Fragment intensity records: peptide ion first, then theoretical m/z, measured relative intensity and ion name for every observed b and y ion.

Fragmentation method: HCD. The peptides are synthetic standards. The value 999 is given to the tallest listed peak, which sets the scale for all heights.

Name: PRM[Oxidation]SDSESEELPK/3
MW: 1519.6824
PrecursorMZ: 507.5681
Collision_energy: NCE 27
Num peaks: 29
147.1128 60 y1
201.1019 10 b3++
244.1656 599 y2
244.6179 40 b4++
254.1611 50 b2
302.1314 579 b5++
345.6474 260 b6++
351.6871 150 y6++
357.2496 120 y3
410.1687 380 b7++
416.2083 10 y7++
453.6847 140 b8++
459.7244 10 y8++
486.2922 240 y4
488.2286 60 b4
518.2060 80 b9++
582.7273 180 b10++
603.2555 310 b5
615.3348 300 y5
639.2693 60 b11++
690.2875 260 b6
702.3668 999 y6
712.3221 40 y12++
819.3301 210 b7
831.4094 180 y7
906.3622 50 b8
918.4415 190 y8
1035.4048 10 b9
1164.4474 40 b10

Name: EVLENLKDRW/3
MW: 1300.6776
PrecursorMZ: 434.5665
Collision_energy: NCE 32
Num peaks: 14
205.0972 72 y1
229.1183 51 b2
302.6637 51 y4++
359.2057 155 y5++
361.1983 319 y2
416.2272 546 y6++
476.2252 618 y3
480.7485 989 y7++
537.2905 999 y8++
586.8248 31 y9++
604.3202 855 y4
717.4042 433 y5
831.4471 577 y6
960.4897 206 y7

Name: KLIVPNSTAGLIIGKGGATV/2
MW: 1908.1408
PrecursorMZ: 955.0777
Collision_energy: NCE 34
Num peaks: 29
219.1339 60 y2
242.1863 200 b2
355.2704 400 b3
404.2140 30 y5
454.3388 999 b4
491.2900 30 b10++
532.3090 210 y6
547.8320 20 b11++
589.3304 539 y7
702.4145 320 y8
728.4119 110 y16++
777.9461 20 y17++
781.9850 20 b16++
810.4958 30 b17++
815.4985 180 y9
846.0143 20 b18++
924.5513 70 b9
928.5826 40 y10
981.5728 90 b10
985.6041 110 y11
1056.6411 60 y12
1094.6569 210 b11
1157.6888 40 y13
1207.7408 150 b12
1244.7208 60 y14
1320.8250 70 b13
1358.7638 20 y15
1377.8464 30 b14
1455.8165 260 y16

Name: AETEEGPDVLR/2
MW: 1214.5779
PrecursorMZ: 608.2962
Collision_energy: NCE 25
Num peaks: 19
175.1190 80 y1
201.0870 480 b2
288.2030 140 y2
302.1347 190 b3
387.2714 60 y3
393.2112 20 y7++
431.1772 120 b4
457.7325 20 y8++
502.2984 20 y4
508.2564 549 y9++
560.2198 140 b5
572.7776 40 y10++
599.3511 360 y5
617.2413 60 b6
656.3726 999 y6
785.4152 719 y7
914.4578 330 y8
928.3894 30 b9
1015.5055 529 y9